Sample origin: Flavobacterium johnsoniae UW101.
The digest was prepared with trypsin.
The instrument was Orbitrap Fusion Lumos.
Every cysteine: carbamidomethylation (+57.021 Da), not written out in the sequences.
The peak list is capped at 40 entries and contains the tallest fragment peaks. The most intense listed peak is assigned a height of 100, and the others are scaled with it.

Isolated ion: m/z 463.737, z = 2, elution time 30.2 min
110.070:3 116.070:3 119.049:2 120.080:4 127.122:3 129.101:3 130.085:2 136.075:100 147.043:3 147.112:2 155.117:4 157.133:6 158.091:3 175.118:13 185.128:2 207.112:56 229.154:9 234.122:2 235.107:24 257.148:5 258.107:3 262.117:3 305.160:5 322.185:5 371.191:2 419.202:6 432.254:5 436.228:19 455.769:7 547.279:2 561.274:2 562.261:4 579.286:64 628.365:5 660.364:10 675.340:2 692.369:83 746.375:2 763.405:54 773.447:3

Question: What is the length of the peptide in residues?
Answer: Peptide length = 7 residues.

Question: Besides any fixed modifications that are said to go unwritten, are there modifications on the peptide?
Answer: Yes, it carries methylation on E4.

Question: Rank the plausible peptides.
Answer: YAIE[+14.0157]NFR (90%)

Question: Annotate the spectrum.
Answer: 120.080: imm(F); 136.075: imm(Y); 157.133: int. AI-CO; 158.091: y1-NH3; 175.118: y1; 185.128: int. AI; 207.112: a2; 229.154: int. IE[+14.0157]-CO; 234.122: int. NF-CO; 235.107: b2; 257.148: int. IE[+14.0157]; 258.107: int. E[+14.0157]N; 262.117: int. NF; 305.160: y2-NH3; 322.185: y2; 371.191: int. IE[+14.0157]N; 419.202: y3-NH3; 436.228: y3; 561.274: y4-H2O; 562.261: y4-NH3; 579.286: y4; 675.340: y5-NH3; 692.369: y5; 746.375: y6-NH3; 763.405: y6

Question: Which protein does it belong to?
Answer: DNA-directed RNA polymerase subunit alpha (rpoA, A5FN15), residues 182 to 188.

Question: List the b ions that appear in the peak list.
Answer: b2.

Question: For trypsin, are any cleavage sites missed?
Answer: No, none.

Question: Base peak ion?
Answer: You are looking at imm(Y) at m/z 136.075, which corresponds to the immonium ion of tyrosine.